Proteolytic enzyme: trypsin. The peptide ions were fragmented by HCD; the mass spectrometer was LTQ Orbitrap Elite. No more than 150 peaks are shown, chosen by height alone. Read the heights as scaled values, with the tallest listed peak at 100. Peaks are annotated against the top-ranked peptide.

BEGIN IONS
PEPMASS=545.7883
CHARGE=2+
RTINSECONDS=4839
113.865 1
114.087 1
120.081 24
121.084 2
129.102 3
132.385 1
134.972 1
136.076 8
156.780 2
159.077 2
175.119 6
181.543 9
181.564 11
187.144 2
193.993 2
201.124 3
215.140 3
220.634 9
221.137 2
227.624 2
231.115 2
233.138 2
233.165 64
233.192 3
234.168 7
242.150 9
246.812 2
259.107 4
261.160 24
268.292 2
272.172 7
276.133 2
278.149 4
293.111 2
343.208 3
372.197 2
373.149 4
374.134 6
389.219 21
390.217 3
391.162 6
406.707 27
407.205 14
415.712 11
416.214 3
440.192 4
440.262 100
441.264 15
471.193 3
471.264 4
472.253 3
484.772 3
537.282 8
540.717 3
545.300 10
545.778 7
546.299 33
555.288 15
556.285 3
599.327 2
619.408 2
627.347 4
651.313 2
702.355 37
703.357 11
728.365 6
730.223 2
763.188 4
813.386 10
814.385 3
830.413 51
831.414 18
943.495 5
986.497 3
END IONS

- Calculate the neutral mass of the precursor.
  It comes to 1089.562 Da, via (m/z − 1.00728) × 2.

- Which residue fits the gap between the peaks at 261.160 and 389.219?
  Measured gap 128.059 versus residue mass 128.059: a match to glutamine (Q).

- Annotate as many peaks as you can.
  175.12 y(1) +R, 272.17 y(2) +P, 343.21 y(3) +A, 440.26 y(4) +P, 220.63 y(4)(2+), 555.29 y(5) +D, 278.15 y(5)(2+), 702.36 y(6) +F, 830.41 y(7) +Q, 415.71 y(7)(2+), 943.50 y(8) +L, 472.25 y(8)(2+), 261.16 b(2) +FL, 389.22 b(3) +Q, 651.31 b(5) +FD, 813.39 y(7)-NH3, 406.71 y(7)-H2O(2+), 233.17 a(2), 242.15 internal LQ, 276.13 internal QF, 391.16 internal QFD, 120.08 immonium F, 121.08 immonium F isotope, 221.14 y(4)(2+) isotope, 234.17 a(2) isotope, 407.21 y(7)-H2O(2+) isotope, 416.21 y(7)(2+) isotope, 441.26 y(4) isotope, 703.36 y(6) isotope, 814.39 y(7)-NH3 isotope, 831.41 y(7) isotope

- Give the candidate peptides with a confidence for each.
  FLQFDPAPR - 99%

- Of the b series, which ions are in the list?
  b2, b3 and b5.

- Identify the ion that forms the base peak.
  m/z 440.262: y(4), the last 4 residues (PAPR), charge 1+.

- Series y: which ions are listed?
  y1, y2, y3, y4, y5, y6, y7 and y8.